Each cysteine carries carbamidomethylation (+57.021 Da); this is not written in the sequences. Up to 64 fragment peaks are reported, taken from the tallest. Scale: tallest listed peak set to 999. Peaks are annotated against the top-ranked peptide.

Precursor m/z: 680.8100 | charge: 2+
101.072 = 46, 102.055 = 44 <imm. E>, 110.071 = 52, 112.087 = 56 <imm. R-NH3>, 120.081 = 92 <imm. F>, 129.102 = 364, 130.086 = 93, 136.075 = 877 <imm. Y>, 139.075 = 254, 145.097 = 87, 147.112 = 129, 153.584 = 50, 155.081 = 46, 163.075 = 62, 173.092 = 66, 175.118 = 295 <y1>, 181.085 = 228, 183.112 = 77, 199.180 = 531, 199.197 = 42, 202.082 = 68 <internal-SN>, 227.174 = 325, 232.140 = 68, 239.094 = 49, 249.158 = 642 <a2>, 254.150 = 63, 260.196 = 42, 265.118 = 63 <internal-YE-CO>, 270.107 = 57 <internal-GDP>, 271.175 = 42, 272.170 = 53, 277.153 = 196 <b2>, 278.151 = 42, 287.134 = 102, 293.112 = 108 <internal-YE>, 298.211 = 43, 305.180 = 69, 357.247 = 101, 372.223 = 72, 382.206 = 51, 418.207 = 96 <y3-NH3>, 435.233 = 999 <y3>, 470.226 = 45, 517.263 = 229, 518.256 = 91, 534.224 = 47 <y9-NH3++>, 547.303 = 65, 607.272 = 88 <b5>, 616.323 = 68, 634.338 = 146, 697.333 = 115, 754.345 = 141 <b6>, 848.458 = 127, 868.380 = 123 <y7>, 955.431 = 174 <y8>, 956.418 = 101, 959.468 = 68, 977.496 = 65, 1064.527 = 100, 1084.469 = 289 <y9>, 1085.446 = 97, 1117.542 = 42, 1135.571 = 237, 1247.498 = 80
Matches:
#1 IYESNFGDPYR (confidence 99%)
Formula: C62H85N15O20 | Precursor error: -3.0 ppm | Intensity explained: 48% | Neutral mass: 1359.605 Da | Order taken from the database: I1-Y2, G7-D8, P9-Y10

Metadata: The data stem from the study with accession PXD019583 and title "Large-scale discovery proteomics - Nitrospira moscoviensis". The origin of the sample is Nitrospira moscoviensis. Sample details: run type: fraction series; strain: M-1; genome: NZ_CP011801.1; material: cells; medium: NOB mineral salts medium with nitrite; setting: membrane bioreactor, steady state; extract: soluble protein fraction, high pH reversed-phase fractionated; fraction: high pH fraction 3. The protease here was trypsin. MS used: Q Exactive.